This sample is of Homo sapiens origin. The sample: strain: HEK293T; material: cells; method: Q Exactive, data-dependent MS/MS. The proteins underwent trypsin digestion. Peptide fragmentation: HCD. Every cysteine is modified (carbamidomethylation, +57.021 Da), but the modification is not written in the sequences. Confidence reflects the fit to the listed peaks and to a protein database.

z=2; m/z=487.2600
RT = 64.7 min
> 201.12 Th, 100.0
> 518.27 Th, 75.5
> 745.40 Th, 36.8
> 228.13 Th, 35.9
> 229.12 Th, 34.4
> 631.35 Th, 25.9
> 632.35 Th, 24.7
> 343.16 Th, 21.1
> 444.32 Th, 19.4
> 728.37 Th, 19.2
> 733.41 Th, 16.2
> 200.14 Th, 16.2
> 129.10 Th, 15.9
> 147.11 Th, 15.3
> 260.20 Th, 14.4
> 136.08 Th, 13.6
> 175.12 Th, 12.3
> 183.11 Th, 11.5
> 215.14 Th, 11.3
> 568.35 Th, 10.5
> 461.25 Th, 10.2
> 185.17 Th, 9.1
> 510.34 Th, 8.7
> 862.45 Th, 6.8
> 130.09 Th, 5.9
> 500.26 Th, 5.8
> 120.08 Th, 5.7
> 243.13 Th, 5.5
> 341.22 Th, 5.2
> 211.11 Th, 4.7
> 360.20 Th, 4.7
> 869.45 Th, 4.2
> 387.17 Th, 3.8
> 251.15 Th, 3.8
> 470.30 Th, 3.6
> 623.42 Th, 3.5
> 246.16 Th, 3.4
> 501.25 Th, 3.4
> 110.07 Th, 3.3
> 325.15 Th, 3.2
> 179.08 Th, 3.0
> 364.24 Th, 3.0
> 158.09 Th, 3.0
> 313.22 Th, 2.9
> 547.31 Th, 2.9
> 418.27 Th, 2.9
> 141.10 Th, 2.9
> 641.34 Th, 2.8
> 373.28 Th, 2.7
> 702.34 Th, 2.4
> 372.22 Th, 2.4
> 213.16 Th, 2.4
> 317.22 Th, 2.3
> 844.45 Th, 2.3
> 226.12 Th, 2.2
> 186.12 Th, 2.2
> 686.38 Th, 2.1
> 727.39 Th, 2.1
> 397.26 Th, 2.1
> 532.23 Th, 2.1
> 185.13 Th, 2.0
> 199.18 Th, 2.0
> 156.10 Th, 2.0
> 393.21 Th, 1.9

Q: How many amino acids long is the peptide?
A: 9 amino acid residues.

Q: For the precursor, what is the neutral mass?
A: Result 972.505 Da; calc: (m/z − 1.00728) × 2.

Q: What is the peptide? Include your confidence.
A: DLNLGTNAR (prob. 99%)

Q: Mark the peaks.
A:
- 175.12: y1
- 246.16: y2
- 360.20: y3
- 461.25: y4
- 518.27: y5
- 631.35: y6
- 745.40: y7
- 229.12: b2
- 343.16: b3
- 158.09: y1-NH3
- 500.26: y5-H2O
- 501.25: y5-NH3
- 727.39: y7-H2O
- 211.11: b2-H2O
- 325.15: b3-H2O
- 201.12: a2
- 200.14: internal LN-CO
- 228.13: internal LN
- 341.22: internal LNL

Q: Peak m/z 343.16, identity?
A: Assignment for m/z 343.16: b3, i.e. the first 3 residues (DLN), charge 1+.

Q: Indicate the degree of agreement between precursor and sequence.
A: Calculated m/z: 487.2567; error: +6.8 ppm.